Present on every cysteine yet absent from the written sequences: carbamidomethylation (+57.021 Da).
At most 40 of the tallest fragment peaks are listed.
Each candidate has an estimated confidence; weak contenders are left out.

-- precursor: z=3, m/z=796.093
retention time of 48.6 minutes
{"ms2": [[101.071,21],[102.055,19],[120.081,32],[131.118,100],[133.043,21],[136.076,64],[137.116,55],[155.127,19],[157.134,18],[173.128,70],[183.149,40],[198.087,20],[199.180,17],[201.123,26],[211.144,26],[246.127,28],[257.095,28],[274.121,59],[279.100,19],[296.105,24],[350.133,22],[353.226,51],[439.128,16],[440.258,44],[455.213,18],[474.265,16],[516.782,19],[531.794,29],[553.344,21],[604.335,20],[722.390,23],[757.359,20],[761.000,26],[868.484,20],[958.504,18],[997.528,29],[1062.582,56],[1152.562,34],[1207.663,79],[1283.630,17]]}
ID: TVK[Label:13C(6)15N(2)]QEQINTEPLEDTVLSPTK[Label:13C(6)15N(2)] 0.90
Mods: a heavy SILAC label on K3 and a heavy SILAC label on K21; Elemental formula: C90[13C]12H172N22[15N]4O38; Theoretical neutral mass: 2385.2610 Da; Intensity explained: 42%; Bond coverage: 9 of 20; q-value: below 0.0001; Taxon: Homo sapiens; Residues the ladder does not order: T1-V2, K3-Q6, I7-E10, P11-L12, D14-V16, P19-T20
Assignments:
155.127  y1
353.226  y3
440.258  y4
553.344  y5
868.484  y8
997.528  y9
1207.663  y11
604.335  y11++
201.123  b2
722.390  b6
137.116  y1-H2O
516.782  b9-H2O++
173.128  a2
455.213  int(PLED)
101.071  imm(Q)
102.055  imm(E)

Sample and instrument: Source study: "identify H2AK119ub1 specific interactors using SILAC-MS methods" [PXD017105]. The specimen is from Homo sapiens. Recorded for this sample: strain: HEK293T; material: nuclear extract pull-down; extract: mononucleosome pull-down, in-gel digest; bait: H2AK119ub1 mononucleosome and unmodified H2A mononucleosome mixed. Digestion was done with trypsin. These are HCD spectra acquired on Q Exactive.